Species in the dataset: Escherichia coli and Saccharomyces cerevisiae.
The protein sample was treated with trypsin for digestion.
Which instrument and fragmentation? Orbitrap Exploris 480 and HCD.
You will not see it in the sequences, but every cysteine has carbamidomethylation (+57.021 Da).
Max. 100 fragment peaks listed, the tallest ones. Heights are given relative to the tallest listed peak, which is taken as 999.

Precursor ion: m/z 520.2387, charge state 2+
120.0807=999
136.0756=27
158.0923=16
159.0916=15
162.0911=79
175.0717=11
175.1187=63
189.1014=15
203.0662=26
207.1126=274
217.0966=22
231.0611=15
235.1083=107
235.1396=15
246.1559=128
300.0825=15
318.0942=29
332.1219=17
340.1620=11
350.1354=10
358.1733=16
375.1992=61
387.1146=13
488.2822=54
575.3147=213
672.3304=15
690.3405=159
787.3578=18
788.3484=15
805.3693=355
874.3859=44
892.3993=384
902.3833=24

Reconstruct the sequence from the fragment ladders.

Neutral precursor mass: 1038.463 Da, from m/z 520.2387 at charge 2+.

Starting from water plus a proton (19.018), the y series reads from the C-terminus:
y1 175.1187: +156.1009 = R
y2 246.1559: +71.0372 = A
y3 375.1992: +129.0433 = E
y4 488.2822: +113.0830 = L/I
y5 575.3147: +87.0325 = S
y6 690.3405: +115.0258 = D
y7 805.3693: +115.0288 = D
y8 892.3993: +87.0300 = S
Going from the last y ion to the whole peptide (MH+): 147.07 = F

Reading the b ions from the N-terminus, with a proton (1.007) as the start:
b2 235.1083: +234.1010 = a gap that fits A + Y, or F + S, or H + P (order open)
b3 350.1354: +115.0271 = D

The matched peptide reads FSDDSIEAR and has a calculated mass of 1038.462 Da. Telling L from I takes more than these masses.

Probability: 99%
Peak identities:
mz,ion
175.12,y1
246.16,y2
375.20,y3
488.28,y4
575.31,y5
690.34,y6
805.37,y7
892.40,y8
235.11,b2
350.14,b3
158.09,y1-NH3
358.17,y3-NH3
672.33,y6-H2O
787.36,y7-H2O
788.35,y7-NH3
874.39,y8-H2O
217.10,b2-H2O
332.12,b3-H2O
207.11,a2
175.07,SD-CO internal
203.07,SD internal
231.06,DD internal
300.08,SDD-H2O internal
318.09,SDD internal
120.08,immonium F